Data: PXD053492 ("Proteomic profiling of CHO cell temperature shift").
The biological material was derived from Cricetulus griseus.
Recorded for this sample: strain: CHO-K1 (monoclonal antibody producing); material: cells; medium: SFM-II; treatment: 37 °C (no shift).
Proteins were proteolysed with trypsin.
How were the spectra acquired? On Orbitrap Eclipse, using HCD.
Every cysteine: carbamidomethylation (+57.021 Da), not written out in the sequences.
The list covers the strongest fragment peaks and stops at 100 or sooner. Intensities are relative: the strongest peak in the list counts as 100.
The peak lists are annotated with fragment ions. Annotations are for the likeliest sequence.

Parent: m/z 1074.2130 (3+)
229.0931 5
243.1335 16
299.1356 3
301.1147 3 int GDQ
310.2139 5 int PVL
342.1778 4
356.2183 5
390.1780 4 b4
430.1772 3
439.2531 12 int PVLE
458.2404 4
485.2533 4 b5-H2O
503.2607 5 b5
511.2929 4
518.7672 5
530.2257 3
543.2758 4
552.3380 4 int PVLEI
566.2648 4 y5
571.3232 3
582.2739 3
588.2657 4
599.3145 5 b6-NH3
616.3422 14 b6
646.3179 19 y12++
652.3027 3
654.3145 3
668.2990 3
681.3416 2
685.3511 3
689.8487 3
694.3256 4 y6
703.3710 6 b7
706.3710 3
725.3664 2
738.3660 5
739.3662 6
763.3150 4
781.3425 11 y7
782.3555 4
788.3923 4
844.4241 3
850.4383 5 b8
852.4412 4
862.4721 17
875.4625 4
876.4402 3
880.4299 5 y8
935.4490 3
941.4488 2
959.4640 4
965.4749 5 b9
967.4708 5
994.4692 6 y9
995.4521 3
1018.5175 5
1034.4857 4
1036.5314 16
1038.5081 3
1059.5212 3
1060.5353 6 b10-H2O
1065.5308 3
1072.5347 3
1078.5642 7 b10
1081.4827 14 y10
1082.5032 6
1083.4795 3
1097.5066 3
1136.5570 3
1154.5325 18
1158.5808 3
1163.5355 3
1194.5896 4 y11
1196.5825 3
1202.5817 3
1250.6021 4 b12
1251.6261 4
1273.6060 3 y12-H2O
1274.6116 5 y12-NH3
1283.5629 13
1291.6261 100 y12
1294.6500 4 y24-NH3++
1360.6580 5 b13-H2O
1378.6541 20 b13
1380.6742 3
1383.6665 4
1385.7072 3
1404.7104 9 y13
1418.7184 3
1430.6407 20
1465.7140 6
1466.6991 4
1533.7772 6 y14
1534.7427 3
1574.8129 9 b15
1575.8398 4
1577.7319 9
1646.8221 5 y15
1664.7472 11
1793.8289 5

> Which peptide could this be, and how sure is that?
1. FGGQLLSFDIGDQPVLEIPLSNVSQCTTGK [confident]
Apparently also in the isolation window: IEIESFFEGEDFSETLTR, charge 2, m/z 1075.00; its peaks: b2 243.1335, b3 356.2183, y6 706.3710, y9 1097.5066, y10 1154.5325, y12 1430.6407, y14 1664.7472